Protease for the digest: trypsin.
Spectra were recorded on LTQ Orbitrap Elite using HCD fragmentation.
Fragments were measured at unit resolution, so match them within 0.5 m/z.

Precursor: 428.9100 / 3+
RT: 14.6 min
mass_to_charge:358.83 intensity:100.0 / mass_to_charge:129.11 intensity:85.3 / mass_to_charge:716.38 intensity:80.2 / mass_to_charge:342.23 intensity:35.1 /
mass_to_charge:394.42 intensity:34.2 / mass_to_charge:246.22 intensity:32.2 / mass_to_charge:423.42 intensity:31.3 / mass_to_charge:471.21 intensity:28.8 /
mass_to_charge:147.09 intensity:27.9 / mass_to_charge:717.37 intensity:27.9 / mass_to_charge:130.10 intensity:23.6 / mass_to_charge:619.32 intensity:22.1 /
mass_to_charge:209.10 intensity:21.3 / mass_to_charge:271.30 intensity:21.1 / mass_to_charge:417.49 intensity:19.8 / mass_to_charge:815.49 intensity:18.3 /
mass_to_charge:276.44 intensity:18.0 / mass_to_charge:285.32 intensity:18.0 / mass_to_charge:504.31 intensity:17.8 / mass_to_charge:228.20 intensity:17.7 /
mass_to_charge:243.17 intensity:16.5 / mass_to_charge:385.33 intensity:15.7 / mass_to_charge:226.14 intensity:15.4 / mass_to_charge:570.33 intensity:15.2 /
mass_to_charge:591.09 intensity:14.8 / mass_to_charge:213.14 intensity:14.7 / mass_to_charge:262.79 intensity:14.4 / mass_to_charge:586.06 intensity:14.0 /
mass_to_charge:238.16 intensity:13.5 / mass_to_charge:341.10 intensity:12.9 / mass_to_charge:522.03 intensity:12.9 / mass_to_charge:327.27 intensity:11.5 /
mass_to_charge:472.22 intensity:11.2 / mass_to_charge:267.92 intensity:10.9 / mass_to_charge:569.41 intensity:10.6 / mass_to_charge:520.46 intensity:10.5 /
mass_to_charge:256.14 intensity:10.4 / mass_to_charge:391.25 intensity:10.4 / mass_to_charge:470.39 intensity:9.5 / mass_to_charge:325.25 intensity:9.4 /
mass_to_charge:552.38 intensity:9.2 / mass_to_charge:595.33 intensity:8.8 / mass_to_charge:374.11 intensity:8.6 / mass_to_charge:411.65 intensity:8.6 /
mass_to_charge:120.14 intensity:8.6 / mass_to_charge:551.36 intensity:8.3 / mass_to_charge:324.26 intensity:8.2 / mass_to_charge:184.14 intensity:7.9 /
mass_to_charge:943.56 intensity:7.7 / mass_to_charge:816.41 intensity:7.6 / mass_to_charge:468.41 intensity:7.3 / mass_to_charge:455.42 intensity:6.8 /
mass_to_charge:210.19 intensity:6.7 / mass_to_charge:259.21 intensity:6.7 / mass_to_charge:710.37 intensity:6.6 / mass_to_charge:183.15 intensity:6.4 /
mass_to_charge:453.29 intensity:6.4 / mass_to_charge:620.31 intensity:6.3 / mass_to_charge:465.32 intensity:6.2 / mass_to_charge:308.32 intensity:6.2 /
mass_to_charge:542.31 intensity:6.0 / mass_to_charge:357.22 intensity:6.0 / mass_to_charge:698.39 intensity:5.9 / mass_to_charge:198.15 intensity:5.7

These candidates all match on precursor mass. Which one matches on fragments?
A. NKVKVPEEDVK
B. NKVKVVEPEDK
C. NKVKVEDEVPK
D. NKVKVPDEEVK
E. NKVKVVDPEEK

Answer: D

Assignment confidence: 99%
Fragment annotation: 147.09 is y1, 246.22 is y2, 504.31 is y4, 619.32 is y5, 716.38 is y6, 358.83 is y6 2+, 815.49 is y7, 943.56 is y8, 522.03 is y9 2+, 586.06 is y10 2+, 243.17 is b2, 342.23 is b3, 470.39 is b4, 569.41 is b5, 285.32 is b5 2+, 520.46 is b9 2+, 129.11 is y1-H2O, 228.20 is y2-H2O, 357.22 is y3-H2O, 698.39 is y6-H2O, 226.14 is b2-NH3, 324.26 is b3-H2O, 453.29 is b4-NH3, 551.36 is b5-H2O, 276.44 is b5-H2O 2+, 391.25 is b7 2+ or y10 3+, 620.31 is y5 iso1, 717.37 is y6 iso1, 816.41 is y7 iso1